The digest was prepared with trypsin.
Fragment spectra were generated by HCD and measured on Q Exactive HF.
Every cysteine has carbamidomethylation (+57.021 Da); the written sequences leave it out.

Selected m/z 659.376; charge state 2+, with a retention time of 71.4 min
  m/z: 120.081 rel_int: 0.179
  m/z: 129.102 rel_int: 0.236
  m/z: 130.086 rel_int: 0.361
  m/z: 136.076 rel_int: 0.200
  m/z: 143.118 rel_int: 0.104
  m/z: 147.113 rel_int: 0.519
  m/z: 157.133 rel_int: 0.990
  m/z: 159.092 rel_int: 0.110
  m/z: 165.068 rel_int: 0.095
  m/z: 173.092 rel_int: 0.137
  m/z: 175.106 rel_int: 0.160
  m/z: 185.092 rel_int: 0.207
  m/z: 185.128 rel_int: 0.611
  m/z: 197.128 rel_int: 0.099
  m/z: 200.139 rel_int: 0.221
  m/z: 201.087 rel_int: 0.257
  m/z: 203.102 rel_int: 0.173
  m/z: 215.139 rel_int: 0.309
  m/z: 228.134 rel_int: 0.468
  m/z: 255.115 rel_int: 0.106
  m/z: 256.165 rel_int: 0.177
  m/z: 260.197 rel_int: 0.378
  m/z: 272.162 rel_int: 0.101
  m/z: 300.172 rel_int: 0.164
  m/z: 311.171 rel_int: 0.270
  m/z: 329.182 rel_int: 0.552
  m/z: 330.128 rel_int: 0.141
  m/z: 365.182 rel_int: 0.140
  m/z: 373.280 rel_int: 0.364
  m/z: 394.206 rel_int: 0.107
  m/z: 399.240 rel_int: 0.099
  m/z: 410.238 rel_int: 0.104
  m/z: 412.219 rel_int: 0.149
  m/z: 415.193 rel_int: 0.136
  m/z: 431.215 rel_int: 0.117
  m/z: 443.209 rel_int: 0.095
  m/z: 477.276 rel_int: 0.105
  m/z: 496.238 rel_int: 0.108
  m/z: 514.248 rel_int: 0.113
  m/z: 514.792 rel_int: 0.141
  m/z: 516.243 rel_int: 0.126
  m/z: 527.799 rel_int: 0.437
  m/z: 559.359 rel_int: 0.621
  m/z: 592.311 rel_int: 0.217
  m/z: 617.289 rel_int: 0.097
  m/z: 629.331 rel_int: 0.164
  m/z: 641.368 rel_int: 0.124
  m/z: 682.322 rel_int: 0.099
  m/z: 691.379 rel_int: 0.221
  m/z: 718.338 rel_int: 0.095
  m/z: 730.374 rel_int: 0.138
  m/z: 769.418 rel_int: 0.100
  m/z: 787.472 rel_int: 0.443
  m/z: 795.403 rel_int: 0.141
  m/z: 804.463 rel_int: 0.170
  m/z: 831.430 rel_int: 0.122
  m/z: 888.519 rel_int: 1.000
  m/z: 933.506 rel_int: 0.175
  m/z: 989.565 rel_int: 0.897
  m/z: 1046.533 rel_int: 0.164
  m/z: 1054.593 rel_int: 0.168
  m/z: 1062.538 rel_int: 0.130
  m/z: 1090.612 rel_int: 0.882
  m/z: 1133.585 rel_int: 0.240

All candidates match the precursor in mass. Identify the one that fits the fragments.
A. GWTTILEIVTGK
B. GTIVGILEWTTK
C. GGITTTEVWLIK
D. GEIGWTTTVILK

The answer is GGITTTEVWLIK, option C. For the b and y ions, the match counts are 1 for A, 2 for B, 10 for C and 3 for D.

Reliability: 0.99
Labelled peaks: 147.113 y1 +K, 260.197 y2 +I, 373.280 y3 +L, 559.359 y4 +W, 787.472 y6 +EV, 888.519 y7 +T, 989.565 y8 +T, 1090.612 y9 +T, 228.134 b3 +GGI, 329.182 b4 +T, 129.102 y1-H2O, 130.086 y1-NH3, 311.171 b4-H2O, 412.219 b5-H2O, 200.139 a3, 175.106 int(TT-CO), 185.092 int(TT-H2O), 197.128 int(IT-H2O), 203.102 int(TT), 215.139 int(IT), 272.162 int(GIT), 300.172 int(WL), 399.240 int(VWL), 431.215 int(TTEV), 516.243 int(TEVW), 159.092 immonium W